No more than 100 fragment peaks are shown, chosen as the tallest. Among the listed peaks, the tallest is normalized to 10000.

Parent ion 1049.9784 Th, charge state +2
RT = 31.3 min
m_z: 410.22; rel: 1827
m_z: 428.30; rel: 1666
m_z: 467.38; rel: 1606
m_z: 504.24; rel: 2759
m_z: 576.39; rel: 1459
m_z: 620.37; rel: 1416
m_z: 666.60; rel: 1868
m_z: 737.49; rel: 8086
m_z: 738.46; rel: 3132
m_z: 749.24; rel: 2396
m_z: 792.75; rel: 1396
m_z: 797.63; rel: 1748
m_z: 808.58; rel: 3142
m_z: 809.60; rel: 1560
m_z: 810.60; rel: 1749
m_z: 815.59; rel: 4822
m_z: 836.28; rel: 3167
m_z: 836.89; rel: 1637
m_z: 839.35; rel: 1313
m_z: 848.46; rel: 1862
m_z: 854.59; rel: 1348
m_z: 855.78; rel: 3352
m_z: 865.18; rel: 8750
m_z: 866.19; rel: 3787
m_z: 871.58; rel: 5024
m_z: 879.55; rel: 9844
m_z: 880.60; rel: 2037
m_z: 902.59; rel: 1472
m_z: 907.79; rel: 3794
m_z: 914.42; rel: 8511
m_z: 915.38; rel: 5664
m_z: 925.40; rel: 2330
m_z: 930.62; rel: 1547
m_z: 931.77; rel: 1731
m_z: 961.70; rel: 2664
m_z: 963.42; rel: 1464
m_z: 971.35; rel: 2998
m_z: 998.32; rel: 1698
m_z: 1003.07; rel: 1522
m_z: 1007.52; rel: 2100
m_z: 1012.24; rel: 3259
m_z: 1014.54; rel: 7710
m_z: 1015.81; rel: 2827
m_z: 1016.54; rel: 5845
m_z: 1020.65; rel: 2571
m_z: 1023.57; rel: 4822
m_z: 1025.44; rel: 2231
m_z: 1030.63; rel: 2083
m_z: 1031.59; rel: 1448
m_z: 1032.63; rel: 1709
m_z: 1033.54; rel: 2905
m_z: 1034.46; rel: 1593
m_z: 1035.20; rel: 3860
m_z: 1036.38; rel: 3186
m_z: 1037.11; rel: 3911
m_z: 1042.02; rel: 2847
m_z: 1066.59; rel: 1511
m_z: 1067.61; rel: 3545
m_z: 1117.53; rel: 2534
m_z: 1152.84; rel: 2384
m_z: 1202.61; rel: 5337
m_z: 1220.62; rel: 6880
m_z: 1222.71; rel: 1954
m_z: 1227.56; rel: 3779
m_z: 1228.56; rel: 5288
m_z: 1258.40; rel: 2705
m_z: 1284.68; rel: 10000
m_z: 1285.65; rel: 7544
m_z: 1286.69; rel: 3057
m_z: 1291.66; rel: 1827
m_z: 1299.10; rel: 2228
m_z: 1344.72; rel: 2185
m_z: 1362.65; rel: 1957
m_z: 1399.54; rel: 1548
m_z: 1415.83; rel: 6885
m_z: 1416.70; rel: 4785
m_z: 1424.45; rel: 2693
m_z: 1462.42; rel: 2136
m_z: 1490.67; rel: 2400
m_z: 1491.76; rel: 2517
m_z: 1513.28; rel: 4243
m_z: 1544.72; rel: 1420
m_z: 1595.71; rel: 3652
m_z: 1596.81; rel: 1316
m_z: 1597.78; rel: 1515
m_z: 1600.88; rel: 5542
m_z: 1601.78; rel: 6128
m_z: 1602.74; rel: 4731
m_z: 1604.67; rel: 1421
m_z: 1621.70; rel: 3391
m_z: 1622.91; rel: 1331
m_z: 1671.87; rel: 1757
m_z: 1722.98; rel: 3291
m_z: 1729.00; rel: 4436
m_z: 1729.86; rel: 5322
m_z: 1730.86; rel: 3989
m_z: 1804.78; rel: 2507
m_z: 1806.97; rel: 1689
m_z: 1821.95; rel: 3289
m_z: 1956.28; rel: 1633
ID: ASIVGAGQMGC[Carbamidomethyl]GMAAQMTVMK, 0.99
Formula: C84H147N25O27S5
Theoretical neutral mass: 2097.9502 Da
Intensity explained: 47%
Backbone bonds with an ion: 15 of 20
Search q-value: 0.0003
Order not shown by the fragments: A1-S2, I3-V4, G7-Q8, G12-M13, M20-K21
Peak labels: 428.30 is b5; 666.60 is b8-H2O; 737.49 is y6; 738.46 is y6 isotope; 797.63 is b9-H2O; 808.58 is y7; 809.60 is y7 isotope; 815.59 is b9; 854.59 is b10-H2O; 865.18 is y17++; 879.55 is y8; 880.60 is y8 isotope; 971.35 is y19++; 1014.54 is b11-H2O or y20++; 1032.63 is b11; 1067.61 is y10; 1202.61 is b13-H2O; 1220.62 is b13; 1227.56 is y11; 1284.68 is y12; 1285.65 is y12 isotope; 1291.66 is b14; 1344.72 is b15-H2O; 1362.65 is b15; 1415.83 is y13; 1416.70 is y13 isotope; 1490.67 is b16; 1491.76 is b16 isotope; 1600.88 is y15; 1601.78 is y15 isotope; 1621.70 is b17; 1671.87 is y16; 1722.98 is b18; 1729.00 is y17; 1729.86 is y17 isotope; 1821.95 is b19

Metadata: Source species: Eubacterium limosum. Cleavage enzyme: trypsin. Tandem mass spectra were obtained on Orbitrap Fusion. The fragment scans are low resolution (about ±0.5 m/z).